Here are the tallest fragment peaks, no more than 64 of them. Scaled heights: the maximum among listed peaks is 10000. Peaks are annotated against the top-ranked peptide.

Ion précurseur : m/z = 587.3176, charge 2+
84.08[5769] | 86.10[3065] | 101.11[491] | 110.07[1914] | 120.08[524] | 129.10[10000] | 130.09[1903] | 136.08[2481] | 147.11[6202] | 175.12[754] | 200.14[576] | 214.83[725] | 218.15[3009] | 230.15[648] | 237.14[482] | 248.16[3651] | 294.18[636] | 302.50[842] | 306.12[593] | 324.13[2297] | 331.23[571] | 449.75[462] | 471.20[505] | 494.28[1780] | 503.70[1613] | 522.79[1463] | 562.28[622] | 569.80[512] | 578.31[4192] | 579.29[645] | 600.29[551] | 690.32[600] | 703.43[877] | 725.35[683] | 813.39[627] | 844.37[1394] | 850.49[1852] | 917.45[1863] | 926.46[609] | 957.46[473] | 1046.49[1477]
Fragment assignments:
mz,ion
147.11,y1 +K
248.16,y2 +T
703.43,y6
850.49,y7 +F
494.28,y8^2 +H
522.79,y9^2 +G
324.13,b3 +EGH
471.20,b4 +F
813.39,b7 +KDV
926.46,b8 +I
129.10,y1-H2O
130.09,y1-NH3
230.15,y2-H2O
306.12,b3-H2O
578.31,prec-H2O^2
84.08,imm(K-NH3)
86.10,imm(L/I)
101.11,imm(K)
110.07,imm(H)
120.08,imm(F)
Peptide: EGHFKDVITK
How sure: very high
Mods: none
Chemical formula: C53H84N14O16
Calculated mass: 1172.6190 Da
Precursor error: +1.4 ppm
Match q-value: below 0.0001
Source protein: Clathrin heavy chain (100114717, A0A7M7LK07)
Protein's organism: Nasonia vitripennis
Measured neutral mass: 1172.621 Da
Order not fixed by the main ion series: K5-V7
Apparently also in the isolation window: KENIDEDIAK, charge 2, m/z 587.80; its peaks: y2 218.15, y3 331.23, b7 844.37, y8 917.45, y9 1046.49

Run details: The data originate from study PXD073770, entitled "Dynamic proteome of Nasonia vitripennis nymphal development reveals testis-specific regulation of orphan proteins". Taxon: Nasonia vitripennis. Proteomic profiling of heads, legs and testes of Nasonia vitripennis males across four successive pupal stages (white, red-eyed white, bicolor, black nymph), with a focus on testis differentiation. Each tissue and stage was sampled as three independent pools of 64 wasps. Cleavage enzyme: trypsin. The peptides were measured on Q Exactive HF.